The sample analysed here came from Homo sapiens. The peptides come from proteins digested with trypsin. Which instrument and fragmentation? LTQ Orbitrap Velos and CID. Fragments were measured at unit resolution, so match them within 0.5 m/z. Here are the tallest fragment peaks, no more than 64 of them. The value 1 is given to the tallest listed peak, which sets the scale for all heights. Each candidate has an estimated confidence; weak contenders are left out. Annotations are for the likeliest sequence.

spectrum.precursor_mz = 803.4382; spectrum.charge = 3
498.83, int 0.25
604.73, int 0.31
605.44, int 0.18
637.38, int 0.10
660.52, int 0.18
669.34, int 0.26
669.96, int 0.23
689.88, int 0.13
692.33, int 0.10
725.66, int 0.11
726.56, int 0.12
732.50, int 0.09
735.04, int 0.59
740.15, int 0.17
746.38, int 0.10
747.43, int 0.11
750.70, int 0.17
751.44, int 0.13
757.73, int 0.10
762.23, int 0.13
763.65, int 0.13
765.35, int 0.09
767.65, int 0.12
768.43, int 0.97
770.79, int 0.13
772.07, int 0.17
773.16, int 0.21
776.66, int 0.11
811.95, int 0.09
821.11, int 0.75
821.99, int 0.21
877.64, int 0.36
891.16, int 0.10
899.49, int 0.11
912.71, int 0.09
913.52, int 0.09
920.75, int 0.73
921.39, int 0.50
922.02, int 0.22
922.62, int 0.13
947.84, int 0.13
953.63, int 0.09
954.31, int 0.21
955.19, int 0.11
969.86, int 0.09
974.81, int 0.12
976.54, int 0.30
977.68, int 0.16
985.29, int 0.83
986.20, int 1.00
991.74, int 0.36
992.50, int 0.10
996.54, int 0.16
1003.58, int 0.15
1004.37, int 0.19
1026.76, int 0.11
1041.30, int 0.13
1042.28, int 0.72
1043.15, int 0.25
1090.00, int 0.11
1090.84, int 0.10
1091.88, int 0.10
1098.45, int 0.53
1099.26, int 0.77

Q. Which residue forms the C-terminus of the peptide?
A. K, lysine.

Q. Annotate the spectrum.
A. 604.73 y10^2; 637.38 b6-H2O; 669.34 y11^2; 735.04 y12^2; 747.43 y6; 768.43 b7; 821.11 y14^2; 877.64 y15^2; 920.75 y16^2; 985.29 y17^2; 996.54 y8; 1042.28 y18^2; 1098.45 y19^2

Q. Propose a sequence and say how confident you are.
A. VLLIESLATMEPDSR[Label:13C(6)]PELQEK[Label:2H(4)]
Estimated probability: 0.99

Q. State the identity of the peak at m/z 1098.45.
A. The identity of the m/z 1098.45 peak is y19^2: the last 19 residues (LIESLATMEPDSRPELQEK), charge 2+.

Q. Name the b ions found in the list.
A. b7.

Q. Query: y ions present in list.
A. y6, y8, y10, y11, y12, y14, y15, y16, y17, y18 and y19.

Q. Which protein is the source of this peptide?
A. Proteasome adapter and scaffold protein ECM29 (ECPAS, Q5VYK3), residues 1813 to 1833.